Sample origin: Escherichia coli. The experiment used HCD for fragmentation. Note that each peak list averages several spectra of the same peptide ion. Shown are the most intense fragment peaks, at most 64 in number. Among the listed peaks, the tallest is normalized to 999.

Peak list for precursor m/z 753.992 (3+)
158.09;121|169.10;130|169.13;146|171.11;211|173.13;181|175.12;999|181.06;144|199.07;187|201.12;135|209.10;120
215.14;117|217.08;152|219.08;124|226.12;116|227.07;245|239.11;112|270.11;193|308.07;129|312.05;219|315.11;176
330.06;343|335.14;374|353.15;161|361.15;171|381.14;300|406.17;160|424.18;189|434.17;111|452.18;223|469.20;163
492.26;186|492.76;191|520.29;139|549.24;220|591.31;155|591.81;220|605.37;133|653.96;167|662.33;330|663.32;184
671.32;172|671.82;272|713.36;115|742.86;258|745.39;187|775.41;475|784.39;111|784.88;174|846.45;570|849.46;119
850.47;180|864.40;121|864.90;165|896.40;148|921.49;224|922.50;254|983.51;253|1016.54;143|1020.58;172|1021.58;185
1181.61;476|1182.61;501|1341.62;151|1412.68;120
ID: EDGPAC[+57.0215]M[+15.9949]AAC[+57.0215]PTHALIC[+57.0215]VDR
Match probability: 90%
Molecular formula: C90H146N28O32S4; Matched intensity: 51%; Bonds covered: 9 of 19; Source protein: Electron transport protein HydN (hydN, P0AAK4); Position in protein: 138-157
Fragment ions: 158.09 y1-NH3 | 175.12 y1 | 217.08 a2 | 226.12 GPA internal | 227.07 b2-H2O | 270.11 DGP internal | 381.14 b4-H2O | 452.18 b5-H2O | 492.26 y8^2 | 492.76 y8^2 isotope | 520.29 PTHAL internal | 549.24 y4 | 591.31 y10^2 | 591.81 y10^2 isotope | 662.33 y5 | 663.32 y5 isotope | 671.32 y11^2 | 671.82 y11^2 isotope | 775.41 y6 | 846.45 y7 | 983.51 y8 | 1181.61 y10 | 1182.61 y10 isotope | 1341.62 y11 | 1412.68 y12